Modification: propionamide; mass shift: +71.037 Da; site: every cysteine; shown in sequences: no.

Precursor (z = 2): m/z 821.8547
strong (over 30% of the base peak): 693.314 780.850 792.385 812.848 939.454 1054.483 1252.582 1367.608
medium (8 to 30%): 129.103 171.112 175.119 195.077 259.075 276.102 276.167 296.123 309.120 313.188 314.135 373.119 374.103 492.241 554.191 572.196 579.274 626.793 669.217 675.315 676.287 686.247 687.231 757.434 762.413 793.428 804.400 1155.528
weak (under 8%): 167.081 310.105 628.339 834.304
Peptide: QM(ox)DPTDFVNSSETR
Match probability: 0.99
Theoretical neutral mass: 1641.6941 Da; Error: +0.5 ppm; Backbone bonds with an ion: 11 of 13; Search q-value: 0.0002; From protein: CLIP-associating protein 1 (CLASP1, Q7Z460); Protein's organism: Homo sapiens; Observed mass: 1641.695 Da; Order taken from the database: Q1-M2, S11-E12
What each peak is:
y1	175.119
b2-NH3	259.075
b2	276.102
y2	276.167
internal-DPT-H2O	296.123
internal-DPT	314.135
b3-H2O	373.119
b3-NH3	374.103
y4	492.241
y5	579.274
y11++	626.793
y6-NH3	676.287
b6-H2O	686.247
b6-NH3	687.231
y6	693.314
y7	792.385
precursor-H2O++	812.848
b7-NH3	834.304
y8	939.454
y9	1054.483
y10	1155.528
y11	1252.582
y12	1367.608

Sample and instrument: Sample source (organism): Homo sapiens. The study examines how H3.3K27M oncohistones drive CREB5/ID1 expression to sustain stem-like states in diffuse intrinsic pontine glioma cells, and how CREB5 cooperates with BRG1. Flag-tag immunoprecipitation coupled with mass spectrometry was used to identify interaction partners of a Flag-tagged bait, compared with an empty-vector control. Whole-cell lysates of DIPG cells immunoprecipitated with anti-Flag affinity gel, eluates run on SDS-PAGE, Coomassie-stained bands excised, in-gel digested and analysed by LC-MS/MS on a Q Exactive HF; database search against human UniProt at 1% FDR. Conditions of this sample: material: anti-Flag immunoprecipitate from whole-cell lysate; extract: Flag affinity pull-down, SDS-PAGE gel bands. Proteins were cut into peptides with trypsin. Fragmentation: HCD; instrument: Q Exactive HF.